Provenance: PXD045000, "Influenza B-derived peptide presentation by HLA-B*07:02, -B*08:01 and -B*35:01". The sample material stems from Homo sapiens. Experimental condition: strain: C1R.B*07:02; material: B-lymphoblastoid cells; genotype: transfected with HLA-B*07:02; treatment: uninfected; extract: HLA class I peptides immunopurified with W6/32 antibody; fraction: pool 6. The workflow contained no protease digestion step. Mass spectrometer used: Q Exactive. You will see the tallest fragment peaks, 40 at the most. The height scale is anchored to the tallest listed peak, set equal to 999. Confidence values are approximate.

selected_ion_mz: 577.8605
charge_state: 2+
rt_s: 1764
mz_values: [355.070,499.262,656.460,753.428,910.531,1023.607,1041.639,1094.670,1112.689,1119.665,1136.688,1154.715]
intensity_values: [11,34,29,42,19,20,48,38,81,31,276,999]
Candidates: {"RVQDVRRLL": "fairly confident, 90%"}
Modified residues: none
Molecular formula: C49H91N19O13
Calculated monoisotopic mass: 1153.7044 Da
Mass error: +1.8 ppm
Matched intensity: 68%
Backbone bonds with an ion: 3 of 8
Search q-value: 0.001
Species: Homo sapiens
Measured neutral mass: 1153.706 Da
Marked peaks: 499.262 -> b4, 656.460 -> y5, 910.531 -> b7, 1023.607 -> b8, 1154.715 -> precursor